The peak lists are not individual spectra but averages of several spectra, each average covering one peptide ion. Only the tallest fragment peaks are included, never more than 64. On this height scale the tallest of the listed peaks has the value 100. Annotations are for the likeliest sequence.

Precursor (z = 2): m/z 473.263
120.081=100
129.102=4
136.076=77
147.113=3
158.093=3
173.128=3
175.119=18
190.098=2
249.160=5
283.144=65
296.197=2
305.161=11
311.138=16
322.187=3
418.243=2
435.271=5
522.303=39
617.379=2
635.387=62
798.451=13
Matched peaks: imm(F) at 120.081; imm(Y) at 136.076; y1-NH3 at 158.093; y1 at 175.119; a2 at 283.144; y2-NH3 at 305.161; b2 at 311.138; y2 at 322.187; y3-NH3 at 418.243; y3 at 435.271; y4 at 522.303; y5-H2O at 617.379; y5 at 635.387; y6 at 798.451
Peptide call: FYISIFR
Conf.: 99%
Not ruled out: none found
Chemical formula: C48H68N10O10
Protein match: L-cystine transport system permease protein TcyL (tcyL, P0AFT2)
Taxon: Escherichia coli

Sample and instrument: The sample was obtained from Escherichia coli. Fragmentation mode: HCD.